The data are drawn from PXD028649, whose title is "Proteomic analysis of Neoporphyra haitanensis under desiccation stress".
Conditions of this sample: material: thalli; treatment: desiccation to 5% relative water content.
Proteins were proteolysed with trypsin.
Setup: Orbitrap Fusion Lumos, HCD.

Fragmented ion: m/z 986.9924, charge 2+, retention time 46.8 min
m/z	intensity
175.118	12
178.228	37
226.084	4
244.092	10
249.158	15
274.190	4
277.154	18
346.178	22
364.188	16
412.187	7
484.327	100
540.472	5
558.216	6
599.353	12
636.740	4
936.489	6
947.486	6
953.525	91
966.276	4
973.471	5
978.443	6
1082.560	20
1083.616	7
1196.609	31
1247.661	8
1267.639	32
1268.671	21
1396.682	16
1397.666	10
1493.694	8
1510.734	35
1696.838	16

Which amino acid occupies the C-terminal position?
The residue is arginine (R).

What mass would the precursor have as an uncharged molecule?
1971.970 Da [(m/z − 1.00728) × 2].

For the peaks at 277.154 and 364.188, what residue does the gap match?
The gap is 87.034, which matches serine (S), residue mass 87.032.

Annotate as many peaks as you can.
y1 175.12
y4 484.33
y5 599.35
y8 953.53
y9 1082.56
y10 1196.61
y11 1267.64
y12 1396.68
y13 1510.73
y15 1696.84
b2 277.15
b3 364.19
y8-NH3 936.49
y13-NH3 1493.69
b3-H2O 346.18
a2 249.16
internal NE-H2O 226.08
internal NE 244.09
internal ANEP 412.19

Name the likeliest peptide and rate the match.
IYSVNEANEPAWDPVLR
Reliability: 99%
Alternative assignments: nothing close

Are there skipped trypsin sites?
Zero.

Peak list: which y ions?
y1, y4, y5, y8, y9, y10, y11, y12, y13 and y15.

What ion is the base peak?
The annotation at m/z 484.327 is y4, which stands for the last 4 residues (PVLR), charge 1+.

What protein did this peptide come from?
Uncharacterized protein (I4F81_012729, A0ACC3CK52, Pyropia yezoensis), residues 336 to 352 (shared; other genes: 2).